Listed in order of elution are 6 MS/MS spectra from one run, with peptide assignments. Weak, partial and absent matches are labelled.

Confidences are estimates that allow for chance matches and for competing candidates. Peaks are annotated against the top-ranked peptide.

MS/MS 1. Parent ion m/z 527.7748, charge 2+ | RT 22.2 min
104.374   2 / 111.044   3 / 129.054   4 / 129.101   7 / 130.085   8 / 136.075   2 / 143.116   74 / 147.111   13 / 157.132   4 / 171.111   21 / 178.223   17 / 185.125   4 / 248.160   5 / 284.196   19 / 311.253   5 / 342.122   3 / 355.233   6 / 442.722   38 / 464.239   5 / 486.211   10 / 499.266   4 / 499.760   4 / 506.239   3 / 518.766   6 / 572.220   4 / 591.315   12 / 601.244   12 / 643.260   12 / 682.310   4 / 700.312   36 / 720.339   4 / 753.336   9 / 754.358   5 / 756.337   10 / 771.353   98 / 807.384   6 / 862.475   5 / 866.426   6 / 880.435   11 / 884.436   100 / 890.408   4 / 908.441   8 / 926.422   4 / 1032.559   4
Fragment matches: 129.101 (y1-H2O), 130.085 (y1-NH3), 143.116 (a2), 147.111 (y1), 171.111 (b2), 248.160 (y2), 284.196 (b3), 355.233 (b4), 442.722 (y8²⁺), 464.239 (y4), 499.266 (y9²⁺), 518.766 (p-H2O²⁺), 591.315 (b6), 601.244 (y5), 682.310 (y6-H2O), 700.312 (y6), 753.336 (y7-H2O), 771.353 (y7), 807.384 (b8), 866.426 (y8-H2O), 880.435 (a9), 884.436 (y8), 890.408 (b9-H2O), 908.441 (b9)
Proposed sequence: GILAVDESTK and a sodium ion in place of a proton (+21.982 Da), position not fixed by the fragments
Confidence in the match: probable
Observed mass: 1053.535 Da

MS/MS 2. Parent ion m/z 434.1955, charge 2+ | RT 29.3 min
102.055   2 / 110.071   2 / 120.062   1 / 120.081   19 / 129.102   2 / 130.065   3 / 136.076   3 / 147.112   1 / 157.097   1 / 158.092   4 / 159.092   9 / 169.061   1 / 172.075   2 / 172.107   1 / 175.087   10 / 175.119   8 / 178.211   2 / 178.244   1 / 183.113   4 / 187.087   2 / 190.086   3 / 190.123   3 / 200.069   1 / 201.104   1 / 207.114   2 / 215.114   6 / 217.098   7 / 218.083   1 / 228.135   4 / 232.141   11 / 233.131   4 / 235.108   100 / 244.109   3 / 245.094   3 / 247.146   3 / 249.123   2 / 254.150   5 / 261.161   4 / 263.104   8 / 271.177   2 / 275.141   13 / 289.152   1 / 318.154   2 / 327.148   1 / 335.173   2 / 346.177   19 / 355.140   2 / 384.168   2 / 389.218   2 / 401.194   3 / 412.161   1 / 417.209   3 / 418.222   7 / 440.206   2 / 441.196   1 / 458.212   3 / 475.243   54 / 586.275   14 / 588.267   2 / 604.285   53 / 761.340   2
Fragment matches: 102.055 (Imm-E), 120.081 (Imm-F), 158.092 (y1-NH3), 159.092 (Imm-W), 175.119 (y1), 215.114 (y2-NH3), 232.141 (y2), 235.108 (a2), 244.109 (GW internal), 245.094 (b2-H2O), 263.104 (b2), 401.194 (y3-NH3), 418.222 (y3), 458.212 (y4-NH3), 475.243 (y4), 586.275 (y5-H2O), 604.285 (y5)
Proposed sequence: DFEGWGR as its M+1 isotope
Confidence in the match: confident
Monoisotopic mass: 865.3719 Da
Backbone bonds with an ion: 5 of 6
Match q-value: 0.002
Observed mass: 866.376 Da (M+1 peak)
Order not shown by the fragments: D1-F2

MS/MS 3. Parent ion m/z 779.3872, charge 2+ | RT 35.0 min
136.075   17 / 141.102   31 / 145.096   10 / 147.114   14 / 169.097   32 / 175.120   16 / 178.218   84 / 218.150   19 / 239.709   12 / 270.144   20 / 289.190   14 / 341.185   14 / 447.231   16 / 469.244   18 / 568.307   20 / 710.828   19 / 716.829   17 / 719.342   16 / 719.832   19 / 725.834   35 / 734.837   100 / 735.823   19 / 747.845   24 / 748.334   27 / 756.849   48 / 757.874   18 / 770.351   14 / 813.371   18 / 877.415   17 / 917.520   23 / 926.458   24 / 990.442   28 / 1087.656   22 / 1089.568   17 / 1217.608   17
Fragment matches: 136.075 (Imm-Y), 141.102 (a2), 147.114 (y1), 169.097 (b2), 218.150 (y2), 270.144 (b3), 289.190 (y3), 341.185 (b4), 469.244 (b5), 568.307 (b6), 926.458 (y8-CH4SO), 990.442 (y8), 1217.608 (y10)
Proposed sequence: PATAQVLM(ox)DYYAAK
Confidence in the match: confident
Monoisotopic mass: 1556.7545 Da
Precursor mass error: +3.4 ppm
Backbone bonds with an ion: 8 of 13
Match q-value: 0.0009
Observed mass: 1556.760 Da
Order not shown by the fragments: P1-A2, L7-Y11

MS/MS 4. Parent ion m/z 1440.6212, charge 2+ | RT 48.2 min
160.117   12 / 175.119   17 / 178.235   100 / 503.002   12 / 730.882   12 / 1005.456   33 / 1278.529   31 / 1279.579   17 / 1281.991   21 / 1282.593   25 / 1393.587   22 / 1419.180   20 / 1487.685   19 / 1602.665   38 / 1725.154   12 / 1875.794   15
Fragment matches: 175.119 (y1), 1005.456 (y9), 1278.529 (y12), 1393.587 (y13), 1487.685 (b14), 1602.665 (b15), 1875.794 (b18)
Proposed sequence: TTDVTGTINQFTADDGTDAEMVMPGDR plus a sodium ion in place of a proton (+21.982 Da), site not determined
Confidence in the match: possible
Observed mass: 2879.228 Da

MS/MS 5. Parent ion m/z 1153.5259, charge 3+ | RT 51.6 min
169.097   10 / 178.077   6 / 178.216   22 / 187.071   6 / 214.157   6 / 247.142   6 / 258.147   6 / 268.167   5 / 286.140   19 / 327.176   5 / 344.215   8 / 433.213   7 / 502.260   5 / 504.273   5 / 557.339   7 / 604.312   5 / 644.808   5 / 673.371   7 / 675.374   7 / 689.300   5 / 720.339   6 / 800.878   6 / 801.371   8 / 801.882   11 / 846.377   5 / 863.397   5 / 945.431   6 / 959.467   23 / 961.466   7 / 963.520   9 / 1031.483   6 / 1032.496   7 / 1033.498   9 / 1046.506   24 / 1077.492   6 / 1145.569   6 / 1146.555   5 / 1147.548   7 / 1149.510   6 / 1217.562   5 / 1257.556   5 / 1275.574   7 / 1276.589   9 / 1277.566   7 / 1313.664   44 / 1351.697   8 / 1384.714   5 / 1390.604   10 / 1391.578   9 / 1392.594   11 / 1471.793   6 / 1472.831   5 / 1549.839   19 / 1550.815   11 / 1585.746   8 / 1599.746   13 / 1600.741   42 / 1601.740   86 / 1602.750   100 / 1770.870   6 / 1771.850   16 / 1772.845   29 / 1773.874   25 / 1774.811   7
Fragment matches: 214.157 (a2), 258.147 (y2-H2O), 268.167 (PAV internal), 286.140 (VDA internal), 504.273 (y4), 720.339 (y6), 801.882 (y16²⁺), 945.431 (b8-NH3), 959.467 (y9), 1031.483 (y21-H2O²⁺), 1046.506 (y10), 1077.492 (b9), 1145.569 (y11), 1313.664 (y13), 1384.714 (y14), 1585.746 (y16-NH3), 1602.750 (y16)
Proposed sequence: QIEETFDVDASAATGGMMMSAPAVSPAASEVEEK as its M+2 isotope
Confidence in the match: probable
Monoisotopic mass: 3455.5419 Da
Backbone bonds with an ion: 9 of 33
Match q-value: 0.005
Observed mass: 3457.556 Da (M+2 peak)
Order not shown by the fragments: Q1-D9, A10-M18, M19-S20, P22-A23, P26-A28, S29-E30, V31-K34

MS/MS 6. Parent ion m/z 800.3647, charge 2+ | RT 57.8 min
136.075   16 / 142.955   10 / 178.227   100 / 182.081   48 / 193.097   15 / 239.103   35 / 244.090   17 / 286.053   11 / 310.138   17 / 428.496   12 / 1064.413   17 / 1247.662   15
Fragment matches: 136.075 (Imm-Y), 182.081 (y1), 239.103 (y2), 244.090 (b2), 310.138 (y3), 1064.413 (b9)
Proposed sequence: DQSFLDDDQLLAGY
Confidence in the match: probable
Monoisotopic mass: 1598.7100 Da
Precursor mass error: +3.0 ppm
Backbone bonds with an ion: 5 of 13
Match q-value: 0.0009
Observed mass: 1598.715 Da
Order not shown by the fragments: D1-Q2, S3-Q9

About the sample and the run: The analysed material came from Pyropia haitanensis. The sample: material: thalli; treatment: hydrated (control). Digestion: trypsin. Recorded with HCD fragmentation (instrument: Orbitrap Fusion Lumos).